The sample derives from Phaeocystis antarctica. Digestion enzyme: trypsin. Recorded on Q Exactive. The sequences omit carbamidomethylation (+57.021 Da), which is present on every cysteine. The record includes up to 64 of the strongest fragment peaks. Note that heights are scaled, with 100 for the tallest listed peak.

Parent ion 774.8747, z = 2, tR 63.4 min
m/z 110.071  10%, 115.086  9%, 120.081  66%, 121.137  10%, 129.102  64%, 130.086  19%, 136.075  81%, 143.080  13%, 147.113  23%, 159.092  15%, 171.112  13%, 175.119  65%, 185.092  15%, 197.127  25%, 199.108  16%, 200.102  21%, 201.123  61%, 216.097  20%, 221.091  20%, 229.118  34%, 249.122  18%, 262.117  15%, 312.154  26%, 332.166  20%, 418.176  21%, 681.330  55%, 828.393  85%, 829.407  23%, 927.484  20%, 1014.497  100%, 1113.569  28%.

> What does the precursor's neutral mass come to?
1547.735 Da, calculated as (m/z − 1.00728) × 2.

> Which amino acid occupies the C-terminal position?
Arginine [R].

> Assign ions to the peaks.
m/z 175.119: y1 +R
m/z 681.330: y6
m/z 828.393: y7 +F
m/z 1014.497: y9 +SV
m/z 1113.569: y10 +V
m/z 221.091: b2 +YG
m/z 418.176: b4-H2O
m/z 216.097: internal SQ
m/z 120.081: immonium F
m/z 136.075: immonium Y

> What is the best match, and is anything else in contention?
YGSQVSVFGSSFQR
P(correct): 99%

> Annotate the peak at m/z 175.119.
m/z 175.119 is due to y1, that is, the last residue (R), charge 1+.

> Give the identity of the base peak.
The peak at m/z 1014.497 is assigned to y9, which represents the last 9 residues (SVFGSSFQR), charge 1+.